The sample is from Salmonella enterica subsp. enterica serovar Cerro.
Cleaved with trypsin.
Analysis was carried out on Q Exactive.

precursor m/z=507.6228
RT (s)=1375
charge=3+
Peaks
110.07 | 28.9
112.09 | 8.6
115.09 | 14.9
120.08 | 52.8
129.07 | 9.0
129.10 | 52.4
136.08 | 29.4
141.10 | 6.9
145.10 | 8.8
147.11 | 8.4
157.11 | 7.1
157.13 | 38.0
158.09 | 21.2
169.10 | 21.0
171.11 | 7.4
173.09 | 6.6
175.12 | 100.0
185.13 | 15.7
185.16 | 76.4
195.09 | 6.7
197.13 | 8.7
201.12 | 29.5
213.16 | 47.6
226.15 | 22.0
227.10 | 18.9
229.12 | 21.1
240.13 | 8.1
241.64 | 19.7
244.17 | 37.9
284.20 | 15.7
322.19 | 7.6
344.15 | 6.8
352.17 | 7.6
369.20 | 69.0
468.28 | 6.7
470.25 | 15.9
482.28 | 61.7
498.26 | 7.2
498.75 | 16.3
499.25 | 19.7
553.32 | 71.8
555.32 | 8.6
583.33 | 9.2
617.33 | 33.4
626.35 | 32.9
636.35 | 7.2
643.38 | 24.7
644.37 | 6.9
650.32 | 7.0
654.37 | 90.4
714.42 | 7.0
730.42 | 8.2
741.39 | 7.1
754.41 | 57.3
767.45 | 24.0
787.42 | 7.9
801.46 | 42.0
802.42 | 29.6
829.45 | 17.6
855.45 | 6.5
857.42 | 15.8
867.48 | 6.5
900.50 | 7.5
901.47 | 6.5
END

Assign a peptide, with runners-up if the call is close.
1) KPELSAQLTAIGHR: almost certain

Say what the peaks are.
imm H (110.07); imm R-NH3 (112.09); internal TA-CO (145.10); y(1)-H2O (157.11); internal AI-CO (157.13); y(1)-NH3 (158.09); b(3)-H2O^2 (169.10); internal IG (171.11); internal TA (173.09); y(1) (175.12); internal AI (185.13); internal GH (195.09); internal LS (201.12); b(2) (226.15); internal PE (227.10); y(4)^2 (241.64); y(3)-NH3 (352.17); y(3) (369.20); b(4) (468.28); y(4) (482.28); internal PELSA (498.26); y(5) (553.32); b(5) (555.32); b(6) (626.35); y(6)-H2O (636.35); y(6) (654.37); b(7) (754.41); y(7) (767.45)

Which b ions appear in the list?
b2, b4, b5, b6 and b7.

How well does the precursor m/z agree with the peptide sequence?
Theoretical m/z = 507.6230, thus error = -0.3 ppm.